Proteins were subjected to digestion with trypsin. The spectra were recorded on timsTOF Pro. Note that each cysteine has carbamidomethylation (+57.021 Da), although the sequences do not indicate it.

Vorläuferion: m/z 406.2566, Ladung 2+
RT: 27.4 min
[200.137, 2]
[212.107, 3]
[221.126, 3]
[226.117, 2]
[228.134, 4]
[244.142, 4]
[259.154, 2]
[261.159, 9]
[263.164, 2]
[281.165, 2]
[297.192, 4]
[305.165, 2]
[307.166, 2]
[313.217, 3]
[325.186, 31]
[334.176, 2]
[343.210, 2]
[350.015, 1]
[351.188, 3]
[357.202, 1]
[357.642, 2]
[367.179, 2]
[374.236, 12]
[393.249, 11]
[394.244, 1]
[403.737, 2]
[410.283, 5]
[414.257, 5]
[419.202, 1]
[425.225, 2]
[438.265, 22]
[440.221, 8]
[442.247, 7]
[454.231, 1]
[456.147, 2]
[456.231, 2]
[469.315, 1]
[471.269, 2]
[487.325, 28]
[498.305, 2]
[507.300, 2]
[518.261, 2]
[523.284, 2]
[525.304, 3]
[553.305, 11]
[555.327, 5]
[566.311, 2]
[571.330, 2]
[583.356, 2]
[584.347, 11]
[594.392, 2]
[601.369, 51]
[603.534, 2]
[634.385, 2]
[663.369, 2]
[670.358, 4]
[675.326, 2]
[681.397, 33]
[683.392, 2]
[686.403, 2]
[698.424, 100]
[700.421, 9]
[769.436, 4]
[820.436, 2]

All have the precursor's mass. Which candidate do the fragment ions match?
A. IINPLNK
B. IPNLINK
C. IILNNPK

B, namely IPNLINK.

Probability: 0.98
Annotated peaks: y6 at 698.424 | y5 at 601.369 | y6-NH3 at 681.397 | b3 at 325.186 | y4 at 487.325 | b4 at 438.265 | y3 at 374.236 | y5-NH3 at 584.347 | y2 at 261.159 | int(NL) at 228.134 | a3 at 297.192 | y4-H2O at 469.315